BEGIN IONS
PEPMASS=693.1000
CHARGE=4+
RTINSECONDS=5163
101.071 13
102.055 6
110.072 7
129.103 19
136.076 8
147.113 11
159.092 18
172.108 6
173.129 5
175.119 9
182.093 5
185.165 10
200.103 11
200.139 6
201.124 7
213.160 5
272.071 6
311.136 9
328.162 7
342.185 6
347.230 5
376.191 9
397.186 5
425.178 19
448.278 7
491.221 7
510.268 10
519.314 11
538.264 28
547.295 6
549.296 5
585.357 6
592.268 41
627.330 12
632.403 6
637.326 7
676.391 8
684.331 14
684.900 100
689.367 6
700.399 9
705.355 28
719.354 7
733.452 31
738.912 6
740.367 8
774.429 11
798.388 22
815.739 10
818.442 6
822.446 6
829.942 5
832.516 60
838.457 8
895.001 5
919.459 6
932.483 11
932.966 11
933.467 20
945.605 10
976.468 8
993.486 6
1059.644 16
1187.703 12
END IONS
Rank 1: VAMKHPSAVTAC(cam)NLDLENLITDSNR
Confidence: very likely
Could also be: none
Molecular formula: C115H193N35O40S2
Monoisotopic mass: 2768.3585 Da
Bonds covered: 10 of 24
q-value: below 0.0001
Source protein: Coatomer subunit gamma-2 (Copg2, Q9QXK3)
Residues: 314-338
Measured neutral mass: 2768.371 Da
Order not fixed by the main ion series: V1-A11, C12-N13, L14-D15, L16-E17, S23-N24
Peaks accounted for: 175.12 -> y1+ | 376.19 -> y3+ | 491.22 -> y4+ | 592.27 -> y5+ | 705.36 -> y6+ | 818.44 -> y7+ | 932.48 -> y8+ | 547.30 -> b11++ | 684.33 -> b13++ | 798.39 -> b15++ | 919.46 -> b17++ | 976.47 -> b18++ | 549.30 -> b5-H2O+ | 102.06 -> E immonium | 110.07 -> H immonium
Likely co-fragmented peptide: QAQNIVTLATSIK (2+, m/z 693.90): 147.11 -> y1+ | 200.10 -> b2+ | 328.16 -> b3+ | 347.23 -> y3+ | 448.28 -> y4+ | 519.31 -> y5+ | 632.40 -> y6+ | 832.52 -> y8+ | 945.61 -> y9+ | 1059.64 -> y10+ | 1187.70 -> y11+

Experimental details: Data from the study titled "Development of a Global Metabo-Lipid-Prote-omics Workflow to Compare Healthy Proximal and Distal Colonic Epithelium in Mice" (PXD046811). Source organism: Mus musculus. Experimental condition: genotype: wild type; health: healthy. The peptides come from proteins digested with trypsin. The instrument was Q Exactive HF-X, and the fragmentation method was HCD.